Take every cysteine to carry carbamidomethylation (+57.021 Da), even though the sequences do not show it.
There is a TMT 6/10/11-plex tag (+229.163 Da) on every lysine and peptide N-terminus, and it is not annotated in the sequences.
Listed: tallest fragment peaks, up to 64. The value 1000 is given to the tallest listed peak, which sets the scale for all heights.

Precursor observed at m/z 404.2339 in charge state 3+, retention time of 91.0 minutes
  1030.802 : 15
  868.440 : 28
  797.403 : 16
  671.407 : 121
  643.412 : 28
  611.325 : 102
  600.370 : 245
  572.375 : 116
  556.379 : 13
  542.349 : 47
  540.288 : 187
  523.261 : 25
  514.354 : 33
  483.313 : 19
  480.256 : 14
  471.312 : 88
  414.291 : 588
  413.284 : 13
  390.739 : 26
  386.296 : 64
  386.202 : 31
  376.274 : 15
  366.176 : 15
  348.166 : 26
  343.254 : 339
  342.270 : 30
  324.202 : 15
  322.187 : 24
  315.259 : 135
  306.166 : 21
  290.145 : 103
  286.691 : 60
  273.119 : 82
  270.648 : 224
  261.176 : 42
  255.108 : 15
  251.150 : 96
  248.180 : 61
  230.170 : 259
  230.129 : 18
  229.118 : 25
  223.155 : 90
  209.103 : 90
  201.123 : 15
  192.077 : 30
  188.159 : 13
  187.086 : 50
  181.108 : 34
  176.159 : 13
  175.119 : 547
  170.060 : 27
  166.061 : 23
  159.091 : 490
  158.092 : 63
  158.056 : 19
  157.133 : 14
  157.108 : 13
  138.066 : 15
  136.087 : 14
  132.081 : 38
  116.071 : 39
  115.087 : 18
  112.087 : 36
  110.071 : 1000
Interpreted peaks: y1 = 175.12; y2 = 290.15; y4 = 540.29; y4++ = 270.65; y5 = 611.33; y5++ = 306.17; y6 = 797.40; y7 = 868.44; b1 = 343.25; b2 = 414.29; b3 = 600.37; b4 = 671.41; y1-H2O = 157.11; y1-NH3 = 158.09; y2-NH3 = 273.12; y3-NH3 = 386.20; y4-NH3 = 523.26; a1 = 315.26; a2 = 386.30; a3 = 572.38; a4 = 643.41; int AH-CO = 181.11; int LD-CO = 201.12; int AH = 209.10; int HL-CO = 223.16; int LD = 229.12; int HL = 251.15; int AHL = 322.19; int HLD = 366.18; Imm-H = 110.07; Imm-R-NH3 = 112.09; Imm-W = 159.09; cleaved tag = 230.17
Interpretation: IAWAHLDR - high
Mods: only the fixed ones
Theoretical neutral mass: 1209.6821 Da
Neutral mass: 1209.680 Da
Stretches of unproven order: H5-L6

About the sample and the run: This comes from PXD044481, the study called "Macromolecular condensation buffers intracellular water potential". Source organism: Mus musculus. The sample: material: primary lung fibroblasts; tmt channels: control, hypoosmotic, hyperosmotic, low temperature, high temperature (duplicates) mixed in one run. The digestion used trypsin. Recorded with HCD fragmentation (instrument: Q Exactive).